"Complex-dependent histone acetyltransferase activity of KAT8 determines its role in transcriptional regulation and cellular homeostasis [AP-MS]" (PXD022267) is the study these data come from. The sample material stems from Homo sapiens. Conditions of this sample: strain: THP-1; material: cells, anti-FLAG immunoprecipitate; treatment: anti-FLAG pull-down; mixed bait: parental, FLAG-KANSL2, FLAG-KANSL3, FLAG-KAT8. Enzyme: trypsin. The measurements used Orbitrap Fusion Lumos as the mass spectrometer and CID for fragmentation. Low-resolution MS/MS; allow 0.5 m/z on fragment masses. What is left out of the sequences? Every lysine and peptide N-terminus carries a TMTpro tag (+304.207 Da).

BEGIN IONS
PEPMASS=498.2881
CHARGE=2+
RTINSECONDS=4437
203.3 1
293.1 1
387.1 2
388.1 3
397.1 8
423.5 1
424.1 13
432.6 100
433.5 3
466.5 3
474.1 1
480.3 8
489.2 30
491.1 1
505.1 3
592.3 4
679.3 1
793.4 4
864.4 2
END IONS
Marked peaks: 505.1: b2 | 592.3: b3 | 679.3: b4 | 793.4: b5 | 864.4: b6 | 387.1: y4-NH3 | 474.1: y5-NH3 | 489.2: prec-H2O 2+
Peptide call: SISSNAL, 99%
Modifications: only the fixed ones
Elemental formula: C36[13C]7H75N9[15N]2O15
Share of listed intensity explained: 25%
Backbone bonds with an ion: 5 of 6
Protein match: Phosphatidylinositol-3,5-bisphosphate 3-phosphatase MTMR14 (MTMR14, Q8NCE2)
Protein positions: 644-650
Order taken from the database: S1-I2